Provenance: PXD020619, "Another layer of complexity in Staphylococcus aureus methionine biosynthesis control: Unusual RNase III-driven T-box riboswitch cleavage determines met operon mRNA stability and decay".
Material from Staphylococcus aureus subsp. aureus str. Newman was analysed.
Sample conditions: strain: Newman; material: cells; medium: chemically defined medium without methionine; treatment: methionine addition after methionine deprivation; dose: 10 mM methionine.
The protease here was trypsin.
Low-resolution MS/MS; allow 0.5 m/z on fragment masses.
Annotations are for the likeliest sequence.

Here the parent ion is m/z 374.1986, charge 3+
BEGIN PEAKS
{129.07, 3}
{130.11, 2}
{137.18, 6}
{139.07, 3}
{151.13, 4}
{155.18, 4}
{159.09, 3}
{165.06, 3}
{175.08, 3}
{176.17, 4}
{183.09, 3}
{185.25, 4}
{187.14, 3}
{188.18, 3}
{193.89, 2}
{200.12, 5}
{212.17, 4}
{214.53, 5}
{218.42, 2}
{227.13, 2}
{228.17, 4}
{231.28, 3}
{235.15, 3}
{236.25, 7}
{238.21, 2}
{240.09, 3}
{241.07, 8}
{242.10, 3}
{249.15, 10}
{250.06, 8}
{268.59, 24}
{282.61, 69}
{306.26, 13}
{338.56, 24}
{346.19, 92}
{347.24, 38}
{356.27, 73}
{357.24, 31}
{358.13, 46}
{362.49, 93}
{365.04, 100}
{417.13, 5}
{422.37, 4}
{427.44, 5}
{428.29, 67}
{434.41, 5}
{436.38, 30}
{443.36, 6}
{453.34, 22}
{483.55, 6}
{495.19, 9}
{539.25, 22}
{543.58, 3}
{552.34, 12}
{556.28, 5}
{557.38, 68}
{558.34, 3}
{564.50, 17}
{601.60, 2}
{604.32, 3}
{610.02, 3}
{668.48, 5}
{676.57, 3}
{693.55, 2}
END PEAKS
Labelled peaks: y1 (155.18), y4 (428.29), y5 (557.38), y8(2+) (443.36), b2 (236.25), b4 (436.38), b5 (564.50), b5(2+) (282.61), y1-H2O (137.18), b6-H2O(2+) or b6-NH3(2+) (338.56), y5 M+1 (558.34)
Top hit: K[+8.0142]VEAQEGSEK[+8.0142] (firm)
Bonds covered: 5 of 9 | Protein: Small ribosomal subunit protein uS19 (rpsS, A6QJ88) | Position in protein: 18-27